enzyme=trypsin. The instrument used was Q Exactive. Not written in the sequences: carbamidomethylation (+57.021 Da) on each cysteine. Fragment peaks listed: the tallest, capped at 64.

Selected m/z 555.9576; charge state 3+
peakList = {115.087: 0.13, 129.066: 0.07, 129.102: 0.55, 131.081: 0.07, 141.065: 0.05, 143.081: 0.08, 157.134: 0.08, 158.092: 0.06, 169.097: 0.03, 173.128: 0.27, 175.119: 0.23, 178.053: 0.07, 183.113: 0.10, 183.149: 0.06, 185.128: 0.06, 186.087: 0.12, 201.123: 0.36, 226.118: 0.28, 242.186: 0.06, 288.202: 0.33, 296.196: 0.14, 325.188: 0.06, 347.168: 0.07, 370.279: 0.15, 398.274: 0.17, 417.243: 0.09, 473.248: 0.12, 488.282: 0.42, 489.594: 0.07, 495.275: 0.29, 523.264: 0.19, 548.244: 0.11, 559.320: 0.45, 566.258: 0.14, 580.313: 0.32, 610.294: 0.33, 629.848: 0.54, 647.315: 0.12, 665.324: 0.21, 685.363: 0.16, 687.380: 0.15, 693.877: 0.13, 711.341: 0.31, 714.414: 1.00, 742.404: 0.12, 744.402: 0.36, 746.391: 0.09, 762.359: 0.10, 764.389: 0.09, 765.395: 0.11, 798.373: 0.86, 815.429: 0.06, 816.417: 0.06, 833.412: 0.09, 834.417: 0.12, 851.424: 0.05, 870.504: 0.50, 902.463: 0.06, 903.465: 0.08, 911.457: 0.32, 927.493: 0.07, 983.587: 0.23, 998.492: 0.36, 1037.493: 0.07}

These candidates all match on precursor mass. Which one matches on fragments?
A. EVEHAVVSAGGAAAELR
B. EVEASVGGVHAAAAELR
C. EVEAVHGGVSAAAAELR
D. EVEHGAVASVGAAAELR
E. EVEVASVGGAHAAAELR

A, sequence EVEHAVVSAGGAAAELR. How many b and y ions match? 13 for A, 5 for B, 6 for C, 6 for D and 5 for E.

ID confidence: 99%
Ions assigned: 158.092 y1-17, 175.119 y1, 186.087 internal AGG, 201.123 a2, 288.202 y2, 417.243 y3, 488.282 y4, 548.244 b5-18, 559.320 y5, 566.258 b5, 647.315 b6-18, 665.324 b6, 687.380 y7, 744.402 y8, 746.391 b7-18, 764.389 b7, 815.429 y9, 833.412 b8-18, 851.424 b8, 902.463 y10
Further peaks fit a co-eluting peptide: ISISTSGGSFR (2+), giving 523.264 y5, 610.294 y6, 711.341 y7, 798.373 y8, 911.457 y9, 998.492 y10